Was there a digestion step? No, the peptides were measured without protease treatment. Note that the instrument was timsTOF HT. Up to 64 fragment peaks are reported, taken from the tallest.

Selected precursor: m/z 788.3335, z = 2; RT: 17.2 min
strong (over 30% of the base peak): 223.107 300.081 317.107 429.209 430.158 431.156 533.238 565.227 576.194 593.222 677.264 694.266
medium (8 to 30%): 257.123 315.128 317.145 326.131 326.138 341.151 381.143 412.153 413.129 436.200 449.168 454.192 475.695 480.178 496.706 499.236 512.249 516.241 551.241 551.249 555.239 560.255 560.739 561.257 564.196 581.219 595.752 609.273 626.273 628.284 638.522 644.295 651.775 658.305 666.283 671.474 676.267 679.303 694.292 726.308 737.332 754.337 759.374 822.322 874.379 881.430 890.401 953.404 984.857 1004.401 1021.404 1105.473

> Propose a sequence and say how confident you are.
(ac)-ASNDYTQQATQSYG
Estimated probability: 99%
Other contenders: none

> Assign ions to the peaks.
326.14 is y(3) | 454.19 is y(4) | 555.24 is y(5) | 626.27 is y(6) | 754.34 is y(7) | 315.13 is b(3) | 430.16 is b(4) | 593.22 is b(5) | 694.27 is b(6) | 822.32 is b(7) | 1021.40 is b(9) | 412.15 is b(4)-18 | 413.13 is b(4)-17 | 576.19 is b(5)-17 | 676.27 is b(6)-18 | 1004.40 is b(9)-17 | 565.23 is a(5) | 317.11 is SND internal | 317.15 is TQS internal | 429.21 is TQQA internal

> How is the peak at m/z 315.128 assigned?
That peak, m/z 315.128, is b(3): the first 3 residues (ASN), charge 1+.

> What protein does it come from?
RNA-binding protein FUS (Fus, P56959), residues 2 to 15 (shared; other genes: 2).

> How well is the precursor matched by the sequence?
Against the calculated m/z of 788.3315, the error is +2.5 ppm.